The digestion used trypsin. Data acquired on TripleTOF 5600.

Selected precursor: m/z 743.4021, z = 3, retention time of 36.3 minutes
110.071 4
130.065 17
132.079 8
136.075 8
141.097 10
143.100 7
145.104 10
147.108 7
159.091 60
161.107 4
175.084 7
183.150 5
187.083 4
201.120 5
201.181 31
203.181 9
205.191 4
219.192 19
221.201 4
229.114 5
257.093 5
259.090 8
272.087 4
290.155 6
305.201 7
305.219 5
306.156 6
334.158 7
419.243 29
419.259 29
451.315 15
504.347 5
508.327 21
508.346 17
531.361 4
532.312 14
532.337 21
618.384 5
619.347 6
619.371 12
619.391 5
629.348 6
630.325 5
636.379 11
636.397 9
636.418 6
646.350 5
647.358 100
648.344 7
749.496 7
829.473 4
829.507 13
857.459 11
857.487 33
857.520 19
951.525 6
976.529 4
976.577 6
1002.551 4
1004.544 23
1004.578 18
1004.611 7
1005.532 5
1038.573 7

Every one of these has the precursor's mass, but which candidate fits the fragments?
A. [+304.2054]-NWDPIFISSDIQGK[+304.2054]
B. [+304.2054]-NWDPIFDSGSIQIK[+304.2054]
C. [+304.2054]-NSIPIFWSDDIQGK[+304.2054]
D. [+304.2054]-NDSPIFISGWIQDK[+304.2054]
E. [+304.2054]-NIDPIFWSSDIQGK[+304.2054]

E ([+304.2054]-NIDPIFWSSDIQGK[+304.2054]).

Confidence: near certain
Fragment annotation: 159.091 Imm-W | 419.259 b1 | 451.315 y1 | 504.347 a2 | 508.346 y2 | 532.337 b2 | 618.384 y3-H2O | 619.371 a3 | 629.348 b3-H2O | 636.397 y3 | 647.358 b3 | 749.496 y4 | 829.507 a5 | 857.487 b5 | 951.525 y6 | 976.577 a6 | 1004.578 b6 | 1038.573 y7